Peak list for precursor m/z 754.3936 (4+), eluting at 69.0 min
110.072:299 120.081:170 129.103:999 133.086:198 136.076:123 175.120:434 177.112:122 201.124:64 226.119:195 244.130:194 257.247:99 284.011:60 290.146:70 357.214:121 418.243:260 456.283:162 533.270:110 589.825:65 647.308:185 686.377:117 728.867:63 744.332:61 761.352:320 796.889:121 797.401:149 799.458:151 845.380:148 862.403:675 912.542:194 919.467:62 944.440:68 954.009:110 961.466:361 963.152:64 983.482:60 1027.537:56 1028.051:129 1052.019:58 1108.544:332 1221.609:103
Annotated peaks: 175.12: y1, 290.15: y2, 418.24: y3, 533.27: y4, 647.31: y5, 761.35: y6, 862.40: y7, 961.47: y8, 1108.54: y9, 1221.61: y10, 796.89: y13++, 983.48: y16++, 1052.02: y17++, 244.13: b2, 357.21: b3, 456.28: b4, 686.38: b6, 799.46: b7, 912.54: b8, 589.83: b10++, 954.01: b16++, 1027.54: b17++, 744.33: y6-NH3, 845.38: y7-NH3, 944.44: y8-NH3, 226.12: b2-H2O, 201.12: VT internal, 110.07: H immonium, 120.08: F immonium, 136.08: Y immonium
Call: KDLVETLLHEMIHAYLFVTNNDKDR
Estimated probability: 99%
Mods: none | Elemental formula: C134H212N36O41S | Calculated mass: 3013.5331 Da | Share of listed intensity explained: 73% | Cleavages seen: 19 of 24 | Protein: DNA-dependent metalloprotease SPRTN (SPRTN, Q9H040) | Protein positions: 103-127 | Residues the ladder does not order: K1-D2, E5-T6, M11-I12, H13-Y15

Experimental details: Source organism: Homo sapiens. Proteolytic enzyme: trypsin. Spectra were acquired by HCD fragmentation.